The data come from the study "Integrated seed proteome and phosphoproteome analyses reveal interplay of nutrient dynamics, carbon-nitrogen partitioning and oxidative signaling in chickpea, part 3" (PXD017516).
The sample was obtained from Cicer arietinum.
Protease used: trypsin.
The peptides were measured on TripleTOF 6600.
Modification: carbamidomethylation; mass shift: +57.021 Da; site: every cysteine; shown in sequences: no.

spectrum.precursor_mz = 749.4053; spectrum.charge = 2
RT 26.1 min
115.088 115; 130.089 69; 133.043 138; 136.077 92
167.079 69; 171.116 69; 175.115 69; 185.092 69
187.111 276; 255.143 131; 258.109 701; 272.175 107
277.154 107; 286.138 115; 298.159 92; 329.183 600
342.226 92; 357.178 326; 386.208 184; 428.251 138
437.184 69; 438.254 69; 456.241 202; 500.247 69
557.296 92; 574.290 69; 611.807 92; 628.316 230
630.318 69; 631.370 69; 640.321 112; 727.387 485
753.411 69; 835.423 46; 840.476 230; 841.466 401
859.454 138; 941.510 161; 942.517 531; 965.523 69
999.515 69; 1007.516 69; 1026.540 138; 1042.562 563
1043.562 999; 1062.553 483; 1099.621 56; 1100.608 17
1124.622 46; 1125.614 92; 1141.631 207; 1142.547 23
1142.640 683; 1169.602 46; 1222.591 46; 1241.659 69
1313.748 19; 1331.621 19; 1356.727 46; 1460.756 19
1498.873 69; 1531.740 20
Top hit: AADVVTTIVQNNPR
Certainty: high
Molecular formula: C63H108N20O22
Calculated monoisotopic mass: 1496.7947 Da
Precursor mass error: +0.9 ppm
Intensity explained: 46%
Backbone bonds with an ion: 10 of 13
Source protein: Hsp70 nucleotide exchange factor fes1-like isoform X1 (LOC101515362, A0A1S2YLF4)
Residues: 119-132
Organism: Cicer arietinum
Residues whose order the peaks leave open: A1-D3, Q10-N11
Fragment assignments:
a2	115.088
y1	175.115
y2-NH3	255.143
b3	258.109
y2	272.175
internal ADV	286.138
a4	329.183
b4	357.178
y3	386.208
a5	428.251
b5	456.241
b6	557.296
y5	628.316
b7-H2O	640.321
y6	727.387
b8-H2O	753.411
y7	840.476
y8	941.510
y9	1042.562
y10-NH3	1124.622
y10	1141.631